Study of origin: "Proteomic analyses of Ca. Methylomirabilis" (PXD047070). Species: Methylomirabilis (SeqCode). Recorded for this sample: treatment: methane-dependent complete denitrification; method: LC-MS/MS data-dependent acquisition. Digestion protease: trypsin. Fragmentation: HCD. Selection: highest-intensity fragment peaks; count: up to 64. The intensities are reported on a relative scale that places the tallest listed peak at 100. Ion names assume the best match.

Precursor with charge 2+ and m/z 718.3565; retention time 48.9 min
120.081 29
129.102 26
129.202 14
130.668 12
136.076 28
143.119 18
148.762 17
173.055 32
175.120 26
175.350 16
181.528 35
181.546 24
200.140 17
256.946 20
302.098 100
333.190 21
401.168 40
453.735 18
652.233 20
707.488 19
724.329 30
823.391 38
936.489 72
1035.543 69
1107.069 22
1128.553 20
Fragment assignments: 120.081 = imm(F), 173.055 = b2, 175.120 = y1, 302.098 = b3, 333.190 = y3, 401.168 = b4, 724.329 = y6, 823.391 = y7, 936.489 = y8, 1035.543 = y9
Best match: DGEVVIVDEFTGR (confident)
Modifications: none | Chemical formula: C62H98N16O23 | Monoisotopic mass: 1434.6991 Da | Precursor mass error: -0.4 ppm | Bond coverage: 8 of 12 | Observed mass: 1434.698 Da | Residues the ladder does not order: D1-G2, D8-F10, T11-G12